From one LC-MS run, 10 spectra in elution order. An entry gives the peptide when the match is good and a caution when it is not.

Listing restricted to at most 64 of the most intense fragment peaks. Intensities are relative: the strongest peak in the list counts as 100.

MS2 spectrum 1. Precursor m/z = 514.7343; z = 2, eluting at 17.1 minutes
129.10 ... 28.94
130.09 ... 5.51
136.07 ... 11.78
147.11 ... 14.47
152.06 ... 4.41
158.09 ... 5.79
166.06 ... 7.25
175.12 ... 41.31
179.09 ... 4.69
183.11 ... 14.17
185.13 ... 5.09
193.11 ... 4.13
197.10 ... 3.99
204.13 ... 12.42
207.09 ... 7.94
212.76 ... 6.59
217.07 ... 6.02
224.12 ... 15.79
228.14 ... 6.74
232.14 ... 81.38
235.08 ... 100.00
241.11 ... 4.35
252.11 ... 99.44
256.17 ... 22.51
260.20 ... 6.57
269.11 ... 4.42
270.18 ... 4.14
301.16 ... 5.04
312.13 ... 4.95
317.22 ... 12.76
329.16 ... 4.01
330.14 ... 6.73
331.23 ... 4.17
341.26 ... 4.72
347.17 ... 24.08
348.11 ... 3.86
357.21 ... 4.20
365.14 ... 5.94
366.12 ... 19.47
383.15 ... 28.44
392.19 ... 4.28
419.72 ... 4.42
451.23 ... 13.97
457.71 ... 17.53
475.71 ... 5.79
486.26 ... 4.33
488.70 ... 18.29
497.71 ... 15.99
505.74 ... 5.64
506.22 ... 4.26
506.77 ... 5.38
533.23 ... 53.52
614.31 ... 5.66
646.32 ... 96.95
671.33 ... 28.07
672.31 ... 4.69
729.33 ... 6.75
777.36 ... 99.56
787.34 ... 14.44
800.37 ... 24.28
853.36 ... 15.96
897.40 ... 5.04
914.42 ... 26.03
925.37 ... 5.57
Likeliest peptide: NHMLGEN[+0.9840]GR
Estimated confidence: 99%
Calculated monoisotopic mass: 1027.4505 Da
Fragment assignments:
129.10 ... 28.94 <unassigned>
130.09 ... 5.51 <unassigned>
136.07 ... 11.78 <unassigned>
147.11 ... 14.47 <unassigned>
152.06 ... 4.41 <unassigned>
158.09 ... 5.79 <y1-17>
166.06 ... 7.25 <unassigned>
175.12 ... 41.31 <y1>
179.09 ... 4.69 <unassigned>
183.11 ... 14.17 <unassigned>
185.13 ... 5.09 <unassigned>
193.11 ... 4.13 <unassigned>
197.10 ... 3.99 <unassigned>
204.13 ... 12.42 <unassigned>
207.09 ... 7.94 <unassigned>
212.76 ... 6.59 <unassigned>
217.07 ... 6.02 <unassigned>
224.12 ... 15.79 <a2>
228.14 ... 6.74 <unassigned>
232.14 ... 81.38 <y2>
235.08 ... 100.00 <b2-17>
241.11 ... 4.35 <internal HM-28>
252.11 ... 99.44 <b2>
256.17 ... 22.51 <unassigned>
260.20 ... 6.57 <unassigned>
269.11 ... 4.42 <internal HM>
270.18 ... 4.14 <unassigned>
301.16 ... 5.04 <unassigned>
312.13 ... 4.95 <unassigned>
317.22 ... 12.76 <unassigned>
329.16 ... 4.01 <y3-18>
330.14 ... 6.73 <y3-17>
331.23 ... 4.17 <unassigned>
341.26 ... 4.72 <unassigned>
347.17 ... 24.08 <y3>
348.11 ... 3.86 <unassigned>
357.21 ... 4.20 <unassigned>
365.14 ... 5.94 <b3-18>
366.12 ... 19.47 <b3-17>
383.15 ... 28.44 <b3>
392.19 ... 4.28 <unassigned>
419.72 ... 4.42 <unassigned>
451.23 ... 13.97 <unassigned>
457.71 ... 17.53 <y8^2>
475.71 ... 5.79 <unassigned>
486.26 ... 4.33 <unassigned>
488.70 ... 18.29 <unassigned>
497.71 ... 15.99 <unassigned>
505.74 ... 5.64 <unassigned>
506.22 ... 4.26 <precursor-17^2>
506.77 ... 5.38 <unassigned>
533.23 ... 53.52 <y5>
614.31 ... 5.66 <unassigned>
646.32 ... 96.95 <y6>
671.33 ... 28.07 <unassigned>
672.31 ... 4.69 <unassigned>
729.33 ... 6.75 <unassigned>
777.36 ... 99.56 <y7>
787.34 ... 14.44 <unassigned>
800.37 ... 24.28 <unassigned>
853.36 ... 15.96 <unassigned>
897.40 ... 5.04 <unassigned>
914.42 ... 26.03 <y8>
925.37 ... 5.57 <unassigned>

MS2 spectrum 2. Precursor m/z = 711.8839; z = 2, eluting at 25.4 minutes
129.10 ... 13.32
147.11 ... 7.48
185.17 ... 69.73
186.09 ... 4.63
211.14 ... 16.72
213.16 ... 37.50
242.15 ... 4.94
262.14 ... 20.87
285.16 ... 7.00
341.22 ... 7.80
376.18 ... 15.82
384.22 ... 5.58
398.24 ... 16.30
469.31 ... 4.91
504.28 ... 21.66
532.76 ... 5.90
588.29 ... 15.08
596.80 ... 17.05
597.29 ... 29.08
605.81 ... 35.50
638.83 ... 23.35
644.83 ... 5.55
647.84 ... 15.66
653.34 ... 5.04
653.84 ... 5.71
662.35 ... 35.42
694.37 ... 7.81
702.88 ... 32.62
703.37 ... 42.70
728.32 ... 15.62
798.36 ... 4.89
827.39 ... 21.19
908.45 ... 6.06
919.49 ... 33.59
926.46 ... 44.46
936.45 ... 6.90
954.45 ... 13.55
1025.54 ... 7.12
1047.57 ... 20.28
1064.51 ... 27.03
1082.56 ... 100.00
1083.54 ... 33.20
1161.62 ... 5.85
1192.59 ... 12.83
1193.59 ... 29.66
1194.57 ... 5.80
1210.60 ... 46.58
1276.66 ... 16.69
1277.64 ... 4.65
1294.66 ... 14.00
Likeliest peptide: VLQGVVVSDKNDK, carrying a sodium ion in place of a proton (+21.982 Da) at an undetermined site
Estimated confidence: 90%
Fragment assignments:
129.10 ... 13.32 <y1-18>
147.11 ... 7.48 <y1>
185.17 ... 69.73 <a2>
186.09 ... 4.63 <internal QG>
211.14 ... 16.72 <unassigned>
213.16 ... 37.50 <b2>
242.15 ... 4.94 <internal LQ>
262.14 ... 20.87 <y2>
285.16 ... 7.00 <internal QGV>
341.22 ... 7.80 <b3>
376.18 ... 15.82 <y3>
384.22 ... 5.58 <internal QGVV>
398.24 ... 16.30 <b4>
469.31 ... 4.91 <unassigned>
504.28 ... 21.66 <y4>
532.76 ... 5.90 <unassigned>
588.29 ... 15.08 <unassigned>
596.80 ... 17.05 <y11-18^2>
597.29 ... 29.08 <y11-17^2>
605.81 ... 35.50 <y11^2>
638.83 ... 23.35 <b12^2>
644.83 ... 5.55 <unassigned>
647.84 ... 15.66 <unassigned>
653.34 ... 5.04 <y12-18^2>
653.84 ... 5.71 <y12-17^2>
662.35 ... 35.42 <y12^2>
694.37 ... 7.81 <unassigned>
702.88 ... 32.62 <precursor-18^2>
703.37 ... 42.70 <precursor-17^2>
728.32 ... 15.62 <y6>
798.36 ... 4.89 <unassigned>
827.39 ... 21.19 <y7>
908.45 ... 6.06 <y8-18>
919.49 ... 33.59 <b9>
926.46 ... 44.46 <y8>
936.45 ... 6.90 <unassigned>
954.45 ... 13.55 <unassigned>
1025.54 ... 7.12 <y9>
1047.57 ... 20.28 <b10>
1064.51 ... 27.03 <unassigned>
1082.56 ... 100.00 <y10>
1083.54 ... 33.20 <unassigned>
1161.62 ... 5.85 <b11>
1192.59 ... 12.83 <y11-18>
1193.59 ... 29.66 <y11-17>
1194.57 ... 5.80 <unassigned>
1210.60 ... 46.58 <y11>
1276.66 ... 16.69 <b12>
1277.64 ... 4.65 <unassigned>
1294.66 ... 14.00 <unassigned>

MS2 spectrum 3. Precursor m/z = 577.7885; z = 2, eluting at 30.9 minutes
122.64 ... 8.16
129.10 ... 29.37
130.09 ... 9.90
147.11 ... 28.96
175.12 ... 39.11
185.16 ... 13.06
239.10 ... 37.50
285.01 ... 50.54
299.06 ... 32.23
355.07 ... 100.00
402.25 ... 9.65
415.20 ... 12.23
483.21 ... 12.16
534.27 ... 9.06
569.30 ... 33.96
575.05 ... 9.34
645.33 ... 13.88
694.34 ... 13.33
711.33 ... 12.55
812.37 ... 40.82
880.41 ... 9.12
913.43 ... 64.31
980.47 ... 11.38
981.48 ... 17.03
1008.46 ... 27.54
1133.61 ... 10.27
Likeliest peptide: AGLTTLDEGQK and a sodium ion in place of a proton (+21.982 Da), position not fixed by the fragments
Estimated confidence: 90%
Fragment assignments:
122.64 ... 8.16 <unassigned>
129.10 ... 29.37 <y1-18>
130.09 ... 9.90 <y1-17>
147.11 ... 28.96 <y1>
175.12 ... 39.11 <unassigned>
185.16 ... 13.06 <unassigned>
239.10 ... 37.50 <unassigned>
285.01 ... 50.54 <unassigned>
299.06 ... 32.23 <unassigned>
355.07 ... 100.00 <unassigned>
402.25 ... 9.65 <unassigned>
415.20 ... 12.23 <unassigned>
483.21 ... 12.16 <y4>
534.27 ... 9.06 <unassigned>
569.30 ... 33.96 <unassigned>
575.05 ... 9.34 <unassigned>
645.33 ... 13.88 <unassigned>
694.34 ... 13.33 <unassigned>
711.33 ... 12.55 <y6>
812.37 ... 40.82 <y7>
880.41 ... 9.12 <b9>
913.43 ... 64.31 <y8>
980.47 ... 11.38 <a10>
981.48 ... 17.03 <unassigned>
1008.46 ... 27.54 <b10>
1133.61 ... 10.27 <unassigned>

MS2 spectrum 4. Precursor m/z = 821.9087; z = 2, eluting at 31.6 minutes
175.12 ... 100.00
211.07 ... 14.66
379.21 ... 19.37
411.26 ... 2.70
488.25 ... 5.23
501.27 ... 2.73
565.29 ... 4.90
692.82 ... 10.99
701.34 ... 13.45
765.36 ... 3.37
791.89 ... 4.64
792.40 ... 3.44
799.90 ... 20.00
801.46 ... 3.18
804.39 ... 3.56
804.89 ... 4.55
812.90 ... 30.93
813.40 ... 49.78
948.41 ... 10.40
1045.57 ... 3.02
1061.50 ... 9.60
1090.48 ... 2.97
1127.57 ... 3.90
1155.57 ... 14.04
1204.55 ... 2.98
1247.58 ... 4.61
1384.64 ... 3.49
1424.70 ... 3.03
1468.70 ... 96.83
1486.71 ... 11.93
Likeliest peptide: unknown

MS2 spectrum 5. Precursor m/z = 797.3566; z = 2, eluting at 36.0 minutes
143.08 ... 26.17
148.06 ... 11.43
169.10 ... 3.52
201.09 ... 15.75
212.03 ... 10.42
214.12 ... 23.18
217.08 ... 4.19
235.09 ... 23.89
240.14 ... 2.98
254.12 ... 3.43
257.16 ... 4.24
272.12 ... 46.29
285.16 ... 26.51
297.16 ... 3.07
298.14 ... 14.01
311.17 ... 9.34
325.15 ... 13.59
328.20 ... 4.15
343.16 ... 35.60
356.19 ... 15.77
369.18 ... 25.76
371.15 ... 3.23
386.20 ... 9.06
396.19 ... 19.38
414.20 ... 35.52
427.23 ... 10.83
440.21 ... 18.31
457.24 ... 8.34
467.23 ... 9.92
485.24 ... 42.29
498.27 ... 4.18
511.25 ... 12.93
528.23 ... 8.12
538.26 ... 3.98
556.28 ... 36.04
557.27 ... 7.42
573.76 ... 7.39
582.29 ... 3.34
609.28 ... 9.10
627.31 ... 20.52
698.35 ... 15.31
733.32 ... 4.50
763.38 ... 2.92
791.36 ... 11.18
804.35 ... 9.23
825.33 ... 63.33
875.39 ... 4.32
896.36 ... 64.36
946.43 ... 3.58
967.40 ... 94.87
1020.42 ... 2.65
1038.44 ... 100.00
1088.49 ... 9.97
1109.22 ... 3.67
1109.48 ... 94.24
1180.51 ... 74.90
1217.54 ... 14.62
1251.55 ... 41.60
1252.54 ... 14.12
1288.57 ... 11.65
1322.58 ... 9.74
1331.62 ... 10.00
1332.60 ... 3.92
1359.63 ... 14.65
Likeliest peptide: AAEAAAAAAAPAEEAASE and a sodium ion in place of a proton (+21.982 Da), position not fixed by the fragments
Estimated confidence: 90%
Fragment assignments:
143.08 ... 26.17 <b2>
148.06 ... 11.43 <y1>
169.10 ... 3.52 <internal AP>
201.09 ... 15.75 <internal AE>
212.03 ... 10.42 <unassigned>
214.12 ... 23.18 <internal AAA>
217.08 ... 4.19 <y2-18>
235.09 ... 23.89 <y2>
240.14 ... 2.98 <internal AAP>
254.12 ... 3.43 <b3-18>
257.16 ... 4.24 <unassigned>
272.12 ... 46.29 <b3>
285.16 ... 26.51 <internal AAAA>
297.16 ... 3.07 <unassigned>
298.14 ... 14.01 <unassigned>
311.17 ... 9.34 <internal AAAP>
325.15 ... 13.59 <b4-18>
328.20 ... 4.15 <unassigned>
343.16 ... 35.60 <b4>
356.19 ... 15.77 <unassigned>
369.18 ... 25.76 <unassigned>
371.15 ... 3.23 <unassigned>
386.20 ... 9.06 <a5>
396.19 ... 19.38 <b5-18>
414.20 ... 35.52 <b5>
427.23 ... 10.83 <unassigned>
440.21 ... 18.31 <unassigned>
457.24 ... 8.34 <a6>
467.23 ... 9.92 <b6-18>
485.24 ... 42.29 <b6>
498.27 ... 4.18 <unassigned>
511.25 ... 12.93 <unassigned>
528.23 ... 8.12 <unassigned>
538.26 ... 3.98 <unassigned>
556.28 ... 36.04 <b7>
557.27 ... 7.42 <unassigned>
573.76 ... 7.39 <unassigned>
582.29 ... 3.34 <unassigned>
609.28 ... 9.10 <unassigned>
627.31 ... 20.52 <b8>
698.35 ... 15.31 <b9>
733.32 ... 4.50 <unassigned>
763.38 ... 2.92 <unassigned>
791.36 ... 11.18 <unassigned>
804.35 ... 9.23 <unassigned>
825.33 ... 63.33 <y8>
875.39 ... 4.32 <unassigned>
896.36 ... 64.36 <y9>
946.43 ... 3.58 <unassigned>
967.40 ... 94.87 <y10>
1020.42 ... 2.65 <y11-18>
1038.44 ... 100.00 <y11>
1088.49 ... 9.97 <unassigned>
1109.22 ... 3.67 <unassigned>
1109.48 ... 94.24 <y12>
1180.51 ... 74.90 <y13>
1217.54 ... 14.62 <b14>
1251.55 ... 41.60 <y14>
1252.54 ... 14.12 <unassigned>
1288.57 ... 11.65 <b15>
1322.58 ... 9.74 <y15>
1331.62 ... 10.00 <a16>
1332.60 ... 3.92 <unassigned>
1359.63 ... 14.65 <b16>

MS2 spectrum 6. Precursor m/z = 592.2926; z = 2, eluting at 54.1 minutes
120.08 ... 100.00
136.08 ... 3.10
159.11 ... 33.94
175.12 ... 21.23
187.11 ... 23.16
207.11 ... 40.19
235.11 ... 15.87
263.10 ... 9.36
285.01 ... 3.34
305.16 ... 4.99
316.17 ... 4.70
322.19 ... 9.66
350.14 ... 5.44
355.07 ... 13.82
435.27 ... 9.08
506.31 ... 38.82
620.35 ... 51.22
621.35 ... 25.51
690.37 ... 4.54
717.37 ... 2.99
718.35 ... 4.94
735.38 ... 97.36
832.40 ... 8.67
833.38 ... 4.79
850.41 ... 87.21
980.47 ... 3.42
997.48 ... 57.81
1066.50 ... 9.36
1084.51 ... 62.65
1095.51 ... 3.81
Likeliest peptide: VSFDNN[+0.9840]ALFR
Estimated confidence: 65%
Next best: VSFDN[+0.9840]NALFR [35%]
Same sequence; the site is what is uncertain.
Fragment assignments, assuming the first:
120.08 ... 100.00 <immonium F>
136.08 ... 3.10 <unassigned>
159.11 ... 33.94 <a2>
175.12 ... 21.23 <y1>
187.11 ... 23.16 <b2>
207.11 ... 40.19 <internal SF-28>
235.11 ... 15.87 <internal SF>
263.10 ... 9.36 <internal FD>
285.01 ... 3.34 <unassigned>
305.16 ... 4.99 <y2-17>
316.17 ... 4.70 <b3-18>
322.19 ... 9.66 <y2>
350.14 ... 5.44 <internal SFD>
355.07 ... 13.82 <unassigned>
435.27 ... 9.08 <y3>
506.31 ... 38.82 <y4>
620.35 ... 51.22 <unassigned>
621.35 ... 25.51 <unassigned>
690.37 ... 4.54 <unassigned>
717.37 ... 2.99 <unassigned>
718.35 ... 4.94 <y6-17>
735.38 ... 97.36 <y6>
832.40 ... 8.67 <y7-18>
833.38 ... 4.79 <y7-17>
850.41 ... 87.21 <y7>
980.47 ... 3.42 <unassigned>
997.48 ... 57.81 <y8>
1066.50 ... 9.36 <y9-18>
1084.51 ... 62.65 <y9>
1095.51 ... 3.81 <unassigned>

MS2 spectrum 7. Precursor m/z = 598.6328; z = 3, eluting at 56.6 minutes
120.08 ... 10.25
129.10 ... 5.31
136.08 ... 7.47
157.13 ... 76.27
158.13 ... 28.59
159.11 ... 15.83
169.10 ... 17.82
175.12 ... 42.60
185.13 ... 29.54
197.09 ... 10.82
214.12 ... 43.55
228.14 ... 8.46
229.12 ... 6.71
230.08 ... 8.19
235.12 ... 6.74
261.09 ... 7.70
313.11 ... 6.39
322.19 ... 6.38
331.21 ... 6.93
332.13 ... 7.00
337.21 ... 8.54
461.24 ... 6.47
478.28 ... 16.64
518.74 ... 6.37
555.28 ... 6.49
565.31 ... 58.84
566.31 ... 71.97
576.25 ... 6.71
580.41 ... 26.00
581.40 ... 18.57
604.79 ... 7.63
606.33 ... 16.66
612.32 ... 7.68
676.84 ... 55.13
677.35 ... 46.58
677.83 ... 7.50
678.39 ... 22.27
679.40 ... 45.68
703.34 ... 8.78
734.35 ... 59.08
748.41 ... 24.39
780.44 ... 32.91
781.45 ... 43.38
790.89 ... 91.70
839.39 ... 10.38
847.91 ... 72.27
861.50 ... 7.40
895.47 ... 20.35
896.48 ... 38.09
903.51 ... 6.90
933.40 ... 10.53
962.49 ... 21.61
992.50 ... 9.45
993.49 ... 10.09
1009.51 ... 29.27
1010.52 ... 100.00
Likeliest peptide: VNIDENPELAAQFGVR with a sodium ion in place of a proton (+21.982 Da); the site is not settled
Estimated confidence: 90%
Fragment assignments:
120.08 ... 10.25 <immonium F>
129.10 ... 5.31 <unassigned>
136.08 ... 7.47 <unassigned>
157.13 ... 76.27 <unassigned>
158.13 ... 28.59 <unassigned>
159.11 ... 15.83 <unassigned>
169.10 ... 17.82 <unassigned>
175.12 ... 42.60 <y1>
185.13 ... 29.54 <unassigned>
197.09 ... 10.82 <b2-17>
214.12 ... 43.55 <b2>
228.14 ... 8.46 <unassigned>
229.12 ... 6.71 <unassigned>
230.08 ... 8.19 <unassigned>
235.12 ... 6.74 <unassigned>
261.09 ... 7.70 <unassigned>
313.11 ... 6.39 <unassigned>
322.19 ... 6.38 <unassigned>
331.21 ... 6.93 <y3>
332.13 ... 7.00 <unassigned>
337.21 ... 8.54 <unassigned>
461.24 ... 6.47 <unassigned>
478.28 ... 16.64 <y4>
518.74 ... 6.37 <unassigned>
555.28 ... 6.49 <unassigned>
565.31 ... 58.84 <unassigned>
566.31 ... 71.97 <unassigned>
576.25 ... 6.71 <unassigned>
580.41 ... 26.00 <unassigned>
581.40 ... 18.57 <unassigned>
604.79 ... 7.63 <unassigned>
606.33 ... 16.66 <y5>
612.32 ... 7.68 <y11^2>
676.84 ... 55.13 <y12^2>
677.35 ... 46.58 <unassigned>
677.83 ... 7.50 <unassigned>
678.39 ... 22.27 <unassigned>
679.40 ... 45.68 <unassigned>
703.34 ... 8.78 <unassigned>
734.35 ... 59.08 <y13^2>
748.41 ... 24.39 <y7>
780.44 ... 32.91 <unassigned>
781.45 ... 43.38 <unassigned>
790.89 ... 91.70 <y14^2>
839.39 ... 10.38 <y15-17^2>
847.91 ... 72.27 <y15^2>
861.50 ... 7.40 <y8>
895.47 ... 20.35 <unassigned>
896.48 ... 38.09 <unassigned>
903.51 ... 6.90 <unassigned>
933.40 ... 10.53 <b8>
962.49 ... 21.61 <unassigned>
992.50 ... 9.45 <unassigned>
993.49 ... 10.09 <unassigned>
1009.51 ... 29.27 <unassigned>
1010.52 ... 100.00 <unassigned>

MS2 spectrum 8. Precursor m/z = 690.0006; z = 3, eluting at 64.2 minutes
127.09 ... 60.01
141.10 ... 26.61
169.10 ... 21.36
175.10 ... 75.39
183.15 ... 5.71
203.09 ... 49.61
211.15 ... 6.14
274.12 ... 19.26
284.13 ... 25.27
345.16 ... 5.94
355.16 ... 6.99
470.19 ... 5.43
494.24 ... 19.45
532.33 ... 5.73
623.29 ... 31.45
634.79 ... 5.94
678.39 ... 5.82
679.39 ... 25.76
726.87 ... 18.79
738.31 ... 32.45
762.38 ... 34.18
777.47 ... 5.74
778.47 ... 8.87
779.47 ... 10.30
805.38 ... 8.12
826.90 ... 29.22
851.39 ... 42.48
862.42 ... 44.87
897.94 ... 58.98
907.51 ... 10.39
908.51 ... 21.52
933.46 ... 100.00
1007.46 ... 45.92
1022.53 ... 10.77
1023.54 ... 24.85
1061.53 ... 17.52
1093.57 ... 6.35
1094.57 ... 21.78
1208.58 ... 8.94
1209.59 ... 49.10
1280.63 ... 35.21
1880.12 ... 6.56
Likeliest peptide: unidentified

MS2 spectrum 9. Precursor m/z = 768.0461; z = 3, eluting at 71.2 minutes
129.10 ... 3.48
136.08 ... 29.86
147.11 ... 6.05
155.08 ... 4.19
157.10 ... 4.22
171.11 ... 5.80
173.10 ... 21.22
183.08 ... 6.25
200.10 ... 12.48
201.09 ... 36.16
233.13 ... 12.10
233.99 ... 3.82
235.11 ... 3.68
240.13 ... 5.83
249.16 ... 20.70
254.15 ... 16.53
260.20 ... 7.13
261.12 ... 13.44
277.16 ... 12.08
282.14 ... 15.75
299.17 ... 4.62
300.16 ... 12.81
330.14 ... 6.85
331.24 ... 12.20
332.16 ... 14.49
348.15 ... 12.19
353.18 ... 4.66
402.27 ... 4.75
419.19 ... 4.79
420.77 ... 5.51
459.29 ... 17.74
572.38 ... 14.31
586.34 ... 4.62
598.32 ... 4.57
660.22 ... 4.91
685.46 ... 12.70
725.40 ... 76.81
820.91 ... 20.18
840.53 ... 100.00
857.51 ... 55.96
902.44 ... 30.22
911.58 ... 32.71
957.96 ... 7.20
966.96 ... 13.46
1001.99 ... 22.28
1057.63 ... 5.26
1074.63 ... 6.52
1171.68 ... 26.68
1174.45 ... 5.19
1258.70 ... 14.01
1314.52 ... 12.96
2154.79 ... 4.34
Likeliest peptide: EAVAQYGSSDSGASLGDILGAALK plus a sodium ion in place of a proton (+21.982 Da), site not determined
Estimated confidence: 90%
Fragment assignments:
129.10 ... 3.48 <y1-18>
136.08 ... 29.86 <immonium Y>
147.11 ... 6.05 <y1>
155.08 ... 4.19 <unassigned>
157.10 ... 4.22 <unassigned>
171.11 ... 5.80 <internal AV>
173.10 ... 21.22 <unassigned>
183.08 ... 6.25 <b2-18>
200.10 ... 12.48 <internal AQ>
201.09 ... 36.16 <b2>
233.13 ... 12.10 <unassigned>
233.99 ... 3.82 <unassigned>
235.11 ... 3.68 <unassigned>
240.13 ... 5.83 <unassigned>
249.16 ... 20.70 <unassigned>
254.15 ... 16.53 <unassigned>
260.20 ... 7.13 <y2>
261.12 ... 13.44 <unassigned>
277.16 ... 12.08 <unassigned>
282.14 ... 15.75 <b3-18>
299.17 ... 4.62 <internal VAQ>
300.16 ... 12.81 <b3>
330.14 ... 6.85 <unassigned>
331.24 ... 12.20 <y3>
332.16 ... 14.49 <unassigned>
348.15 ... 12.19 <unassigned>
353.18 ... 4.66 <b4-18>
402.27 ... 4.75 <y4>
419.19 ... 4.79 <unassigned>
420.77 ... 5.51 <unassigned>
459.29 ... 17.74 <y5>
572.38 ... 14.31 <y6>
586.34 ... 4.62 <unassigned>
598.32 ... 4.57 <unassigned>
660.22 ... 4.91 <unassigned>
685.46 ... 12.70 <y7>
725.40 ... 76.81 <unassigned>
820.91 ... 20.18 <y18^2>
840.53 ... 100.00 <unassigned>
857.51 ... 55.96 <y9>
902.44 ... 30.22 <y19^2>
911.58 ... 32.71 <unassigned>
957.96 ... 7.20 <y20-17^2>
966.96 ... 13.46 <unassigned>
1001.99 ... 22.28 <y21^2>
1057.63 ... 5.26 <y11>
1074.63 ... 6.52 <unassigned>
1171.68 ... 26.68 <unassigned>
1174.45 ... 5.19 <b12>
1258.70 ... 14.01 <unassigned>
1314.52 ... 12.96 <b14-18>
2154.79 ... 4.34 <unassigned>

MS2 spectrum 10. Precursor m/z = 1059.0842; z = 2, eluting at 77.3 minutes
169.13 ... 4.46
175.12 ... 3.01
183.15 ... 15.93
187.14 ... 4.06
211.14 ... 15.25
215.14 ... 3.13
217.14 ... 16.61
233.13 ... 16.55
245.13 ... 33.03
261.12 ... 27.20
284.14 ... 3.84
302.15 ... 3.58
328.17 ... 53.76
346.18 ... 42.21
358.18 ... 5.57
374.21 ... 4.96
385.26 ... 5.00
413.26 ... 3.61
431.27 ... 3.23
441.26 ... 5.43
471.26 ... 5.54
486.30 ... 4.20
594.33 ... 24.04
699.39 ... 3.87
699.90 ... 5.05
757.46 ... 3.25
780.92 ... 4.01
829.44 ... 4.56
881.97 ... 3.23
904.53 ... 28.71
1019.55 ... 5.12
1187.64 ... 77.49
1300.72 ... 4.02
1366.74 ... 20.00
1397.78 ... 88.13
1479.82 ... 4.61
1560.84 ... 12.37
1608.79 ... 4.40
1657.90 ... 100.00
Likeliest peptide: LMTLPYPLPADFGTITPLR at M+1
Estimated confidence: 99%
Calculated monoisotopic mass: 2115.1438 Da
Fragment assignments:
169.13 ... 4.46 <unassigned>
175.12 ... 3.01 <y1>
183.15 ... 15.93 <internal LP-28>
187.14 ... 4.06 <internal TL-28>
211.14 ... 15.25 <internal LP>
215.14 ... 3.13 <internal TL>
217.14 ... 16.61 <a2>
233.13 ... 16.55 <internal PY-28>
245.13 ... 33.03 <b2>
261.12 ... 27.20 <internal PY>
284.14 ... 3.84 <unassigned>
302.15 ... 3.58 <unassigned>
328.17 ... 53.76 <b3-18>
346.18 ... 42.21 <b3>
358.18 ... 5.57 <internal PYP>
374.21 ... 4.96 <internal LPY>
385.26 ... 5.00 <y3>
413.26 ... 3.61 <unassigned>
431.27 ... 3.23 <unassigned>
441.26 ... 5.43 <b4-18>
471.26 ... 5.54 <internal LPYP>
486.30 ... 4.20 <y4>
594.33 ... 24.04 <y11^2>
699.39 ... 3.87 <y13^2>
699.90 ... 5.05 <y13^2 isotope>
757.46 ... 3.25 <y7>
780.92 ... 4.01 <y14^2>
829.44 ... 4.56 <unassigned>
881.97 ... 3.23 <unassigned>
904.53 ... 28.71 <y8>
1019.55 ... 5.12 <y9>
1187.64 ... 77.49 <y11>
1300.72 ... 4.02 <y12>
1366.74 ... 20.00 <unassigned>
1397.78 ... 88.13 <y13>
1479.82 ... 4.61 <unassigned>
1560.84 ... 12.37 <y14>
1608.79 ... 4.40 <unassigned>
1657.90 ... 100.00 <y15>

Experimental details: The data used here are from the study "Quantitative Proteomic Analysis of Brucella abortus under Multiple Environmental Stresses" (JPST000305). The sample derives from Brucella abortus. Experimental condition: strain: 104-M; material: cells. The peptides result from digestion with trypsin. The spectra were recorded on Q Exactive.